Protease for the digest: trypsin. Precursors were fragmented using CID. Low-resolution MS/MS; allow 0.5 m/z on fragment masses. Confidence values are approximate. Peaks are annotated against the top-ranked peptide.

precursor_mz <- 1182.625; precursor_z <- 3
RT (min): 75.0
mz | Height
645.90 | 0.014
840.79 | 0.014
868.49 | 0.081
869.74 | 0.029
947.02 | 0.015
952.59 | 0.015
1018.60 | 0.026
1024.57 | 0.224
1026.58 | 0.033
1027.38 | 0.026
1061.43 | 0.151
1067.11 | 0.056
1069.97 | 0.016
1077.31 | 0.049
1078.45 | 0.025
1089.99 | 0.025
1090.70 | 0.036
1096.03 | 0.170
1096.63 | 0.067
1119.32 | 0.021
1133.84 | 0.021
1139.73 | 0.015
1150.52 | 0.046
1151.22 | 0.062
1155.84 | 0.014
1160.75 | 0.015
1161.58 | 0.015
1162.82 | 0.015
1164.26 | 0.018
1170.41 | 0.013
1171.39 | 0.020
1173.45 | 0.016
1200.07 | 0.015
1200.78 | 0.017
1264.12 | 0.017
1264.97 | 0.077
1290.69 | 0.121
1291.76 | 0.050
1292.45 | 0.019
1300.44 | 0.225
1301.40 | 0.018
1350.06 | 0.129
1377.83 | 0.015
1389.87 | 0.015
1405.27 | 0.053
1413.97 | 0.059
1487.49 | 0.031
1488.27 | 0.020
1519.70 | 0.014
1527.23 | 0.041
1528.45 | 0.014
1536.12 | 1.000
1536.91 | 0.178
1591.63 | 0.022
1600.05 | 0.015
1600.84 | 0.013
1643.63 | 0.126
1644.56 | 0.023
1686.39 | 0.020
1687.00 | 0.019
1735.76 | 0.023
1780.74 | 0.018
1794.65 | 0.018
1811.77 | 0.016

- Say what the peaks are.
  1018.60 -> b9, 1024.57 -> y27 3+, 1026.58 -> y18 2+, 1067.11 -> y28 3+, 1077.31 -> y19 2+, 1096.03 -> y29 3+, 1133.84 -> y30 3+, 1150.52 -> y20 2+, 1264.97 -> y22 2+, 1290.69 -> y11, 1291.76 -> y11 isotope, 1300.44 -> y23 2+, 1350.06 -> y24 2+, 1413.97 -> y25 2+, 1487.49 -> y26 2+, 1536.12 -> y27 2+, 1643.63 -> y29 2+, 1686.39 -> b30 2+

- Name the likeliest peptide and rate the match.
  FLSQPFQVAEVFTGQEGKYVPLKETITGFER
Confidence in the match: good